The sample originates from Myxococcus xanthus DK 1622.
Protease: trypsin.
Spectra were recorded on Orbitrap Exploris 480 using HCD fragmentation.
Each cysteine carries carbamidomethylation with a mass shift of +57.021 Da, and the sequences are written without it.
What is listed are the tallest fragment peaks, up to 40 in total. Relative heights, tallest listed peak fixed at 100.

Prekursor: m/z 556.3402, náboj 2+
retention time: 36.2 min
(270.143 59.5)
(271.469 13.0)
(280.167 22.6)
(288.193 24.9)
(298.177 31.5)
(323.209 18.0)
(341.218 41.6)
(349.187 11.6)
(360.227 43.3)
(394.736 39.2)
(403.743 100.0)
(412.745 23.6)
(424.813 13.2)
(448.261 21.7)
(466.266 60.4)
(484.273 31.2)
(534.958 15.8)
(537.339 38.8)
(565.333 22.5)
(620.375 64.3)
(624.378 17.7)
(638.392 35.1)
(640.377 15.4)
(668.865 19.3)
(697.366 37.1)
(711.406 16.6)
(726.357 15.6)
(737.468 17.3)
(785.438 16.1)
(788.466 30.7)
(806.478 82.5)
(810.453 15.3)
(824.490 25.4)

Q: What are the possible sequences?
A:
#1 QVIPVTVSVGL (prob. 99%)

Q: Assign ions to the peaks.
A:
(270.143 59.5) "?"
(271.469 13.0) "?"
(280.167 22.6) "internal PVT-H2O"
(288.193 24.9) "y3"
(298.177 31.5) "internal PVT"
(323.209 18.0) "b3-H2O"
(341.218 41.6) "b3"
(349.187 11.6) "?"
(360.227 43.3) "?"
(394.736 39.2) "?"
(403.743 100.0) "?"
(412.745 23.6) "?"
(424.813 13.2) "?"
(448.261 21.7) "?"
(466.266 60.4) "?"
(484.273 31.2) "?"
(534.958 15.8) "?"
(537.339 38.8) "b5"
(565.333 22.5) "?"
(620.375 64.3) "b6-H2O"
(624.378 17.7) "?"
(638.392 35.1) "b6"
(640.377 15.4) "?"
(668.865 19.3) "?"
(697.366 37.1) "?"
(711.406 16.6) "?"
(726.357 15.6) "?"
(737.468 17.3) "b7"
(785.438 16.1) "?"
(788.466 30.7) "?"
(806.478 82.5) "b8-H2O"
(810.453 15.3) "?"
(824.490 25.4) "b8"

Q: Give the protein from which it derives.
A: diguanylate cyclase (MXAN_4029, Q1D565), residues 247 to 257.

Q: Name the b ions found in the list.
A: b3, b5, b6, b7 and b8.

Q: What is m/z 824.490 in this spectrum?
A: m/z 824.490 is b8: the first 8 residues (QVIPVTVS), charge 1+.

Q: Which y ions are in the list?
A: y3.